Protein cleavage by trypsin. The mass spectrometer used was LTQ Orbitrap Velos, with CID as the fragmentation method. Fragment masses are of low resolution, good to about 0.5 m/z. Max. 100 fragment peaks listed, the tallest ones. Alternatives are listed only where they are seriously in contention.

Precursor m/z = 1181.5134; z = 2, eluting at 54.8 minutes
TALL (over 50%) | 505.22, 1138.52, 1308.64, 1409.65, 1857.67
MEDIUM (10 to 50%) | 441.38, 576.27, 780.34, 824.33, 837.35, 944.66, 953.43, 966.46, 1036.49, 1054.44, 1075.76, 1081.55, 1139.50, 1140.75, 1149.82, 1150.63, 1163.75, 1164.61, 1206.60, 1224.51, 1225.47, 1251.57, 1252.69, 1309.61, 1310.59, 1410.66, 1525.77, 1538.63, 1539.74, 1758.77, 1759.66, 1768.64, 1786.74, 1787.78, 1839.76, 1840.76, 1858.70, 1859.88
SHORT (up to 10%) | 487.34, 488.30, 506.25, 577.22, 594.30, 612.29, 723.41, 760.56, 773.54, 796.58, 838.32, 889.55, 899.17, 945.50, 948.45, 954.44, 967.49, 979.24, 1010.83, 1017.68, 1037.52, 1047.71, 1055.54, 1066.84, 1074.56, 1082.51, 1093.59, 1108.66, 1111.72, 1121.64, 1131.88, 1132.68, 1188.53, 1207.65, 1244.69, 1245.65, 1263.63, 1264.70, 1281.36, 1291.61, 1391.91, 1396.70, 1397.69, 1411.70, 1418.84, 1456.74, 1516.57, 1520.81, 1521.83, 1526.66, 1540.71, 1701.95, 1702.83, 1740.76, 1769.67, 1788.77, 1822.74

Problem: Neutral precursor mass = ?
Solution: 2361.012 Da, i.e. (m/z − 1.00728) × 2.

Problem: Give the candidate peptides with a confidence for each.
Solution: VLEDM[Oxidation]GYETGLGDEGGFAPNM[Oxidation]K
Certainty: very high, 99%

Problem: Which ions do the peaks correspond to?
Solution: 505.22 y4, 506.25 y4 isotope, 576.27 y5, 577.22 y5 isotope, 723.41 y6, 780.34 y7, 824.33 b7, 837.35 y8, 838.32 y8 isotope, 948.45 y9-H2O, 953.43 b8, 954.44 b8 isotope, 966.46 y9, 967.49 y9 isotope, 1010.83 y19^2, 1036.49 b9-H2O, 1037.52 b9-H2O isotope, 1054.44 b9, 1055.54 b9 isotope, 1075.76 y20^2, 1081.55 y10, 1082.51 y10 isotope, 1093.59 b10-H2O, 1131.88 y21^2, 1138.52 y11, 1139.50 y11 isotope, 1206.60 b11-H2O, 1207.65 b11-H2O isotope, 1224.51 b11, 1225.47 b11 isotope, 1251.57 y12, 1252.69 y12 isotope, 1263.63 b12-H2O, 1291.61 y13-NH3, 1308.64 y13, 1309.61 y13 isotope, 1396.70 b13, 1397.69 b13 isotope, 1409.65 y14, 1410.66 y14 isotope, 1520.81 y15-H2O, 1525.77 b14, 1526.66 b14 isotope, 1538.63 y15, 1539.74 y15 isotope, 1740.76 y17-H2O, 1758.77 y17, 1759.66 y17 isotope, 1768.64 b17-H2O, 1769.67 b17-H2O isotope, 1786.74 b17, 1787.78 b17 isotope, 1839.76 b18-H2O, 1840.76 b18-H2O isotope, 1857.67 b18, 1858.70 b18 isotope